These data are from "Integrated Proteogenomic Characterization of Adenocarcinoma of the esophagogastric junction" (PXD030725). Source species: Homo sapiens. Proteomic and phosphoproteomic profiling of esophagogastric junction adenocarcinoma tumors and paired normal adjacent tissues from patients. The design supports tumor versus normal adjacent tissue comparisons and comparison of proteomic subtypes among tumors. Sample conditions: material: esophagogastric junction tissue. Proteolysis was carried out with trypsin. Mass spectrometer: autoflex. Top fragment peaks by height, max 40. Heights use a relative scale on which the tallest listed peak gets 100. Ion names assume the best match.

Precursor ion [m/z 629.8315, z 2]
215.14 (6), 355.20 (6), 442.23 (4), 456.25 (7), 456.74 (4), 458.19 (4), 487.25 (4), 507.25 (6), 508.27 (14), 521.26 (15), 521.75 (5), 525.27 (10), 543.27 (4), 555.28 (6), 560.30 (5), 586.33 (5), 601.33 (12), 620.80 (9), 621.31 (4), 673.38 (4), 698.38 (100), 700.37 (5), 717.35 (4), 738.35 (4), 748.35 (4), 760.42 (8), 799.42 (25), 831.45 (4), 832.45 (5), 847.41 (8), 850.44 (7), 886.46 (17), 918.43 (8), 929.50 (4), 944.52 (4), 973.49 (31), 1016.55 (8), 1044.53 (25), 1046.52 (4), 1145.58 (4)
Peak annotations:
y6	698.38
y9	973.49
y10	1044.53
y7	799.42
y8	886.46
y5	601.33
b2	215.14
b4-18	355.20
b6-18	543.27
y9^2	487.25
y11	1145.58
b5-18	442.23
Suggested sequence: LTASSTPPTLDR (prob. 99%)
Calculated mass: 1257.6565 Da; Precursor mass error: -6.4 ppm; Matched intensity: 58%; From protein: Exportin-4 (XPO4, Q9C0E2); Residues: 1116-1127; Protein's organism: Homo sapiens; Precursor neutral mass: 1257.648 Da; Residues whose order the peaks leave open: P8-R12